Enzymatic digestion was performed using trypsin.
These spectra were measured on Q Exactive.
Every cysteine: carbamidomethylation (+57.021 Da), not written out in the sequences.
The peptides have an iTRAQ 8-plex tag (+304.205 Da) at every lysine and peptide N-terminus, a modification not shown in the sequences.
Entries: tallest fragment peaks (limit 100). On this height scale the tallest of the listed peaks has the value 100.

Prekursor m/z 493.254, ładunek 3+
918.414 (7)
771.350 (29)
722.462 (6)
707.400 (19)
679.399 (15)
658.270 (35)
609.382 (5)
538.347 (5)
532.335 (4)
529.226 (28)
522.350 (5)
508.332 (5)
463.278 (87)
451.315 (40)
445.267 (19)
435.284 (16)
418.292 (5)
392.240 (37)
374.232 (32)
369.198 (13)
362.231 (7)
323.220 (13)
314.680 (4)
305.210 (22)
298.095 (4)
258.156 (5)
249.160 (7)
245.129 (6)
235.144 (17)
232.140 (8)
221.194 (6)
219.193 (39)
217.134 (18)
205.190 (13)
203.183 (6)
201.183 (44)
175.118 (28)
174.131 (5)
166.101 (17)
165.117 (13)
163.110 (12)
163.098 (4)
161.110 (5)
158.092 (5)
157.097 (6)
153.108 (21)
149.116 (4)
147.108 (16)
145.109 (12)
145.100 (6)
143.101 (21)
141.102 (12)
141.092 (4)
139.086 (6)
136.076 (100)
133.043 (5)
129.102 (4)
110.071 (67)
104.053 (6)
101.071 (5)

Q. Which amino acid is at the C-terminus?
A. It is arginine (R).

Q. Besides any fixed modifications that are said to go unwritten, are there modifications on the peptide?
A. Modifications to report: none.

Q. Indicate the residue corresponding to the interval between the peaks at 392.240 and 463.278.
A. Observed difference: 71.038. Matching residue: alanine (A). Residue mass: 71.037.

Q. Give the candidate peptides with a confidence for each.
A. SAPFIECHGR
Probability: 90%
Also possible: ASPFLECHGR 10%

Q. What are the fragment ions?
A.
- 463.278: b2
- 110.071: immonium H
- 392.240: b1
- 658.270: y5
- 771.350: y6
- 529.226: y4
- 175.118: y1
- 305.210: intact tag
- 445.267: b2-H2O
- 707.400: b4
- 435.284: a2
- 369.198: y3
- 232.140: y2
- 918.414: y7
- 133.043: immonium C(cam)
- 158.092: y1-NH3
- 532.335: a3

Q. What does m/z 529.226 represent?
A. The peak at m/z 529.226 is assigned to y4, which represents the last 4 residues (CHGR), charge 1+.